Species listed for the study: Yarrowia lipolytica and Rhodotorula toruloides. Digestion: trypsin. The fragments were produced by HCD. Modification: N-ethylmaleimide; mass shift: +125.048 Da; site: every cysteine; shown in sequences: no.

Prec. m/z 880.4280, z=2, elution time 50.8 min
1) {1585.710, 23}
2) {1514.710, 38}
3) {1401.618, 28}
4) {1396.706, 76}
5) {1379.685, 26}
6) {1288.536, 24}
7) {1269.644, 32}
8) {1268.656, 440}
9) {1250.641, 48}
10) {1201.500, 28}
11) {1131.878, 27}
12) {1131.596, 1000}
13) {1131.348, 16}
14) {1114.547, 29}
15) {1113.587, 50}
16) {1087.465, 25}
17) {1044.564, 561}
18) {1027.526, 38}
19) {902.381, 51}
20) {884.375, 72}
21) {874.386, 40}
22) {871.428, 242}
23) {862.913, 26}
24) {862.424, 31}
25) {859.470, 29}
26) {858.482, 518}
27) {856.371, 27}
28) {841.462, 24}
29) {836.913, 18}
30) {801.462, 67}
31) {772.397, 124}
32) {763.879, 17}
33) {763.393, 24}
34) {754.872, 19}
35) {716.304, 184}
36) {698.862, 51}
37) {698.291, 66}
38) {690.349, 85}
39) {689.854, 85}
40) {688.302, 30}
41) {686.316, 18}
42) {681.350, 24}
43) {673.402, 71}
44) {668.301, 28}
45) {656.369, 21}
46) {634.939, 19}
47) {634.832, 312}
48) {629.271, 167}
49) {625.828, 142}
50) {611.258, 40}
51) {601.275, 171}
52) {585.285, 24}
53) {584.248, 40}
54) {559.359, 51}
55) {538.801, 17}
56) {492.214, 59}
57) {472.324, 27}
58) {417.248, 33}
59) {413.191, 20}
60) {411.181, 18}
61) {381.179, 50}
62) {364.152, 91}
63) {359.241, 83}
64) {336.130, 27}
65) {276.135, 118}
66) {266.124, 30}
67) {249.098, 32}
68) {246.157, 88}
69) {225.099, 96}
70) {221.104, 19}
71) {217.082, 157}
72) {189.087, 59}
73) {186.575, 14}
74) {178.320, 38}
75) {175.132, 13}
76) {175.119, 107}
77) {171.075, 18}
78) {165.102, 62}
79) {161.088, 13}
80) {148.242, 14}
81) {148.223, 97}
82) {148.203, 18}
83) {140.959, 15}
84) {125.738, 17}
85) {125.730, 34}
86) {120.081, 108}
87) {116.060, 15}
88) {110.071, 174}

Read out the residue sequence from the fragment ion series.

The precursor m/z of 880.4280 at charge 2+ translates to a neutral mass of 1758.841 Da.

y series, read from the C-terminus, beginning at water plus a proton (19.018):
y1 175.119: +156.101 = R
y2 246.157: +71.038 = A
y3 359.241: +113.084 = L/I
y4 472.324: +113.083 = L/I
y5 559.359: +87.035 = S
y6 673.402: +114.043 = N
y7 801.462: +128.060 = Q
y8 858.482: +57.020 = G
y9 1044.564: +186.082 = W
y10 1131.596: +87.032 = S
y11 1268.656: +137.060 = H
y12 1396.706: +128.050 = Q
Spacing between the final y ion and MH+: 363.14 = residues not identified by this step

b fragments, read from the N-terminus, starting with one proton (1.007):
b2 217.082: +216.075 = possibly D + T, or E + S (order not shown)
b3 364.152: +147.070 = F
b4 492.214: +128.062 = Q
b5 629.271: +137.057 = H
b6 716.304: +87.033 = S
b7 902.381: +186.077 = W
b9 1087.465: +185.084 = possibly A + N, or G + Q (order not shown)
b10 1201.500: +114.035 = N
b11 1288.536: +87.036 = S
b12 1401.618: +113.082 = L/I
b13 1514.710: +113.092 = L/I
Taking water and the last b ion from MH+ leaves 227.13 = possibly A + R, or L/I + N, or Q + V (order not shown)

Sequence with mass gaps: [216.075 Da]FQHSWGQNSLLAR. Each L may be isoleucine.

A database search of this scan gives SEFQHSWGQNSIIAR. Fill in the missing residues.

SE accounts for the 216.075 gap (calc. 216.075).
Calculated mass 1758.844 Da; observed 1758.841 Da.

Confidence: 99%
Fragment matches: 175.119 (y1+) | 246.157 (y2+) | 359.241 (y3+) | 472.324 (y4+) | 559.359 (y5+) | 673.402 (y6+) | 801.462 (y7+) | 858.482 (y8+) | 1044.564 (y9+) | 1131.596 (y10+) | 1268.656 (y11+) | 634.832 (y11++) | 1396.706 (y12+) | 698.862 (y12++) | 772.397 (y13++) | 836.913 (y14++) | 217.082 (b2+) | 364.152 (b3+) | 492.214 (b4+) | 629.271 (b5+) | 716.304 (b6+) | 902.381 (b7+) | 1087.465 (b9+) | 1201.500 (b10+) | 1288.536 (b11+) | 1401.618 (b12+) | 1514.710 (b13+) | 656.369 (y6-NH3+) | 841.462 (y8-NH3+) | 1027.526 (y9-NH3+) | 1113.587 (y10-H2O+) | 1250.641 (y11-H2O+) | 625.828 (y11-H2O++) | 1379.685 (y12-NH3+) | 689.854 (y12-H2O++) | 690.349 (y12-NH3++) | 763.393 (y13-H2O++) | 763.879 (y13-NH3++) | 611.258 (b5-H2O+) | 698.291 (b6-H2O+) | 884.375 (b7-H2O+) | 189.087 (a2+) | 601.275 (a5+) | 874.386 (a7+) | 871.428 (precursor-H2O++) | 225.099 (internal-HS) | 266.124 (internal-QH) | 276.135 (internal-FQ) | 411.181 (internal-HSW) | 110.071 (imm. H) | 120.081 (imm. F)